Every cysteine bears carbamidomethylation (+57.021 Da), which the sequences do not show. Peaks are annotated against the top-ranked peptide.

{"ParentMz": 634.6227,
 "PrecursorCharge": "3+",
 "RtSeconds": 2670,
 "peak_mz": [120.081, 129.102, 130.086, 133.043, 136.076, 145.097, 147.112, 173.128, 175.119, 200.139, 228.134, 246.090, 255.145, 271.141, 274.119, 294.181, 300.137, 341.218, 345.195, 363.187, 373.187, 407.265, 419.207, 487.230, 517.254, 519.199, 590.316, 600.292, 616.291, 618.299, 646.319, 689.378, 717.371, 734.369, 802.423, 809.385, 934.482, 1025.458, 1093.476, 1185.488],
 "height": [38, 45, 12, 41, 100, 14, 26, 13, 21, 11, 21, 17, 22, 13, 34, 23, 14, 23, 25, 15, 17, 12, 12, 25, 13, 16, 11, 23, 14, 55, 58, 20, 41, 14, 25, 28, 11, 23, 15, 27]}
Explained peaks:
imm(Y): 136.076
y5: 646.319
b5: 618.299
y1-H2O: 129.102
b6: 717.371
imm(C(cam)): 133.043
int(WS): 274.119
y6: 809.385
y9: 1185.488
y1: 147.112
y8: 1025.458
b5-H2O: 600.292
a6: 689.378
b9: 1093.476
y3: 363.187
b4: 517.254
y1-NH3: 130.086
First choice: RLSCTVCSEYPWSEK (very strong)
Mods: only the fixed ones; Formula: C81H124N22O27S2; Protein match: Ig-like domain-containing protein (LOC127359606, A0A8P4FVP1); Protein's organism: Dicentrarchus labrax; Order taken from the database: R1-C4, S8-E9, P11-W12, S13-E14

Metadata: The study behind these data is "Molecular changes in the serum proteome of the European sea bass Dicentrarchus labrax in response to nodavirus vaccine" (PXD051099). The biological material was derived from Dicentrarchus labrax. Experimental condition: material: blood serum. Digestion protease: trypsin. Instrument used: Orbitrap Exploris 480.